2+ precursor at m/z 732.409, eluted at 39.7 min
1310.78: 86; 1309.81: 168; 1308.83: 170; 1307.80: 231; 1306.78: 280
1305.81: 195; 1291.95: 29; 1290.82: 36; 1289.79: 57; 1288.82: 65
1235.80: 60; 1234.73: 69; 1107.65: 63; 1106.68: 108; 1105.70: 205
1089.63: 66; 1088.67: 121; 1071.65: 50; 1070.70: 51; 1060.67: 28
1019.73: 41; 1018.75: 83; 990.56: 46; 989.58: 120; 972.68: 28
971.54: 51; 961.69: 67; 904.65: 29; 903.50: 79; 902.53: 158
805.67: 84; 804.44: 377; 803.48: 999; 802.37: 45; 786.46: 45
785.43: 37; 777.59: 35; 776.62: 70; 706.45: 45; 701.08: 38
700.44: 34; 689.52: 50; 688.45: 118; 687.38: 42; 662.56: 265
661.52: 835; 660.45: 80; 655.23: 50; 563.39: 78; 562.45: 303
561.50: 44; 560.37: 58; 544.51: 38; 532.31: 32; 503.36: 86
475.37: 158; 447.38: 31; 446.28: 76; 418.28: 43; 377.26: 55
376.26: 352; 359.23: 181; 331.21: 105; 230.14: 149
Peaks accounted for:
y1 +K(tmt): 376.26
y3 +SV: 562.45
y4 +V: 661.52
y5 +D: 776.62
y7 +GQ: 961.69
y8 +G: 1018.75
y9 +S: 1105.70
b1 +(tmt)-E: 359.23
b2 +S: 446.28
b3 +G: 503.36
b4 +G: 560.37
b5 +Q: 688.45
b6 +D: 803.48
b7 +V: 902.53
b8 +S: 989.58
b9 +V: 1088.67
b6-18: 785.43
b6-17: 786.46
b8-18: 971.54
b9-18: 1070.70
a1: 331.21
a2: 418.28
a4: 532.31
a5: 660.45
a9: 1060.67
a3 or y2: 475.37
y1 13C: 377.26
b2 13C: 447.38
y3 13C: 563.39
y4 13C: 662.56
b5 13C: 689.52
y5 13C: 777.59
b6 13C: 804.44
b7 13C: 903.50
b8 13C: 990.56
y8 13C: 1019.73
b9 13C: 1089.63
y9 13C: 1106.68
Leading candidate: (tmt)-ESGGQDVSVK(tmt), almost certain
PTMs: a TMT 6/10/11-plex tag on the N-terminus and a TMT 6/10/11-plex tag on K10
Elemental formula: C56[13C]8H108N14[15N]2O22
Monoisotopic mass: 1462.8033 Da
Cleavages seen: 9 of 9
Protein: K Homology domain-containing protein (PECAL_1P17160, A0A8J2S6H3)
Position in protein: 70-79
Measured neutral mass: 1462.803 Da
Residues the ladder does not order: none

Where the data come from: Organism of origin: Pelagomonas calceolata. The sample: strain: CCMP1756; material: cells; medium: Aquil synthetic seawater; mixed conditions: iron replete, deplete and resupply at high and low light, day and night, plus pooled reference; fraction: 10. Digestion was done with trypsin. Instrument: LTQ Orbitrap Velos; fragmentation: CID. Fragment masses are of low resolution, good to about 0.5 m/z.